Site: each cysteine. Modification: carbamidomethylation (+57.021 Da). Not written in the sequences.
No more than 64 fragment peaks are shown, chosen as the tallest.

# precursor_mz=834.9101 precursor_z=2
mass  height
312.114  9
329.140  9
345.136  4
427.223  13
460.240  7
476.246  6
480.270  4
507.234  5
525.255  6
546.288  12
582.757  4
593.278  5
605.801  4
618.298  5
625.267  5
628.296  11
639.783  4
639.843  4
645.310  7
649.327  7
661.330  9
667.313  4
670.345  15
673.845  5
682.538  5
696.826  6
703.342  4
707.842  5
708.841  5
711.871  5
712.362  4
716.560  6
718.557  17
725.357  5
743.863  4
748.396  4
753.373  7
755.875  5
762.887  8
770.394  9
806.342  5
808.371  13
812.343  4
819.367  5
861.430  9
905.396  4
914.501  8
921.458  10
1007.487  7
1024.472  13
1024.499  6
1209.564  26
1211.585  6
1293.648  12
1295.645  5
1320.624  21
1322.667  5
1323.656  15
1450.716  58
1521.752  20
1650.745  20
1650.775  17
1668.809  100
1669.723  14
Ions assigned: 329.14 (y3-H2O), 460.24 (y4), 546.29 (b6), 628.30 (y6-NH3), 645.31 (y6), 755.88 (y14 2+), 808.37 (y7), 861.43 (b9), 921.46 (y8), 1007.49 (b10-NH3), 1024.50 (b10), 1209.56 (b12), 1322.67 (b13), 1450.72 (b14), 1521.75 (b15), 1668.81 (precursor)
Peptide call: TGKTSADSLYGQLQAE
Confidence in the match: 0.99
Other contenders: none
Modified residues: none
Molecular formula: C70H113N19O28
Calculated mass: 1667.8002 Da
Share of listed intensity explained: 46%
Bond coverage: 9 of 15
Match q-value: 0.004
Observed mass: 1667.806 Da
Termini: one end was not made by the enzyme
Order taken from the database: T1-G2, K3-A6, D7-S8, G11-Q12

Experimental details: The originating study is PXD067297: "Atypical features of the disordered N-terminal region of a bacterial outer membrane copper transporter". The sample analysed here came from Caulobacter vibrioides NA1000. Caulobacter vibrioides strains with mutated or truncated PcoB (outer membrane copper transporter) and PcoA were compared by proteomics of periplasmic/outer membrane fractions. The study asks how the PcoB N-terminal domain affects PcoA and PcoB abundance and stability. Experimental condition: strain: NA1000; medium: PYE. Digestion enzyme: trypsin. Spectra were acquired on timsTOF Pro.